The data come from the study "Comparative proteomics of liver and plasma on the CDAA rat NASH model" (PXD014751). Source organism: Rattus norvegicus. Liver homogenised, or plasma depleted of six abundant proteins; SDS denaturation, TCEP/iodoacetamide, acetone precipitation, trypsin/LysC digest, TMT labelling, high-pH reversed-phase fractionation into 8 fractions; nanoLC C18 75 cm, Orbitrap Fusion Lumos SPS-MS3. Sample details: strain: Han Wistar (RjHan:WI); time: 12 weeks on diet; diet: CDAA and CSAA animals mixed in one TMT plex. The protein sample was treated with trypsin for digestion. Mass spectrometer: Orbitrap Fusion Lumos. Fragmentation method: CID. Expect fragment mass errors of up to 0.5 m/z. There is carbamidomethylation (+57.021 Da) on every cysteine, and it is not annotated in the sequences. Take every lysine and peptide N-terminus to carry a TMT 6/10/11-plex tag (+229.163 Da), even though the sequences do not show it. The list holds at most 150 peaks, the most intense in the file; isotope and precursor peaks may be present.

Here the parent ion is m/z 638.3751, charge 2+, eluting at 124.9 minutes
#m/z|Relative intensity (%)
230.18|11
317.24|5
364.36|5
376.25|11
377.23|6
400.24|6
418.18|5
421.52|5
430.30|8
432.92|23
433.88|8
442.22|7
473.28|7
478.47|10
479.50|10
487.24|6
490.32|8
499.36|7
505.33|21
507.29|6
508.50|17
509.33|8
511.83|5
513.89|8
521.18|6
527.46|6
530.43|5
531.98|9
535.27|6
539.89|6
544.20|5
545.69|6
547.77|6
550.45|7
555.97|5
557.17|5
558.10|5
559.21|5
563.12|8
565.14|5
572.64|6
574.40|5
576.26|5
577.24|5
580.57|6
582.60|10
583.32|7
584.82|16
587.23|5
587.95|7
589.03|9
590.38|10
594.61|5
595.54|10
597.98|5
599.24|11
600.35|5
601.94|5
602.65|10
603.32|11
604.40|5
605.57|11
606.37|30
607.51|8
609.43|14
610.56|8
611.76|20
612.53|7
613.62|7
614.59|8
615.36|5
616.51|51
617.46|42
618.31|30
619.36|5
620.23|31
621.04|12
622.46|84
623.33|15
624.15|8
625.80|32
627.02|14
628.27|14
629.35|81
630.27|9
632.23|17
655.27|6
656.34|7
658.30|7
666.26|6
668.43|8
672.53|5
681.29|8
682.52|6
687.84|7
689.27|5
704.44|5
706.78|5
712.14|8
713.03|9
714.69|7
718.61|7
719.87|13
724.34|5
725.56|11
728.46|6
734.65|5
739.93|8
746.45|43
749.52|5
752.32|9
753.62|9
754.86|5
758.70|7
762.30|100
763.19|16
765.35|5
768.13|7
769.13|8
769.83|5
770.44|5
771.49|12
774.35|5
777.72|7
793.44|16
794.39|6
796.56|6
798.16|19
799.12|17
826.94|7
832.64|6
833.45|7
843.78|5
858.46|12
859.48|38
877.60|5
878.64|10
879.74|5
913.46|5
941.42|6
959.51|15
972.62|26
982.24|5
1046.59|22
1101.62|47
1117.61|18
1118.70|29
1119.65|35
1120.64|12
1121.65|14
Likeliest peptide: STSIQLLER
Estimated probability: 99%
Molecular formula: C52[13C]4H99N14[15N]O18
Mass error: -3.2 ppm
Share of listed intensity explained: 19%
Cleavages seen: 8 of 8
Observed mass: 1274.736 Da
Residues whose order the peaks leave open: none
Explained peaks: 317.24 b(1), 418.18 b(2), 487.24 b(3)-18, 505.33 b(3), 530.43 y(4), 590.38 a(4), 629.35 prec-18^2+, 658.30 y(5), 728.46 b(5)-18, 746.45 b(5), 771.49 y(6), 858.46 y(7), 859.48 b(6), 959.51 y(8), 972.62 b(7), 1101.62 b(8)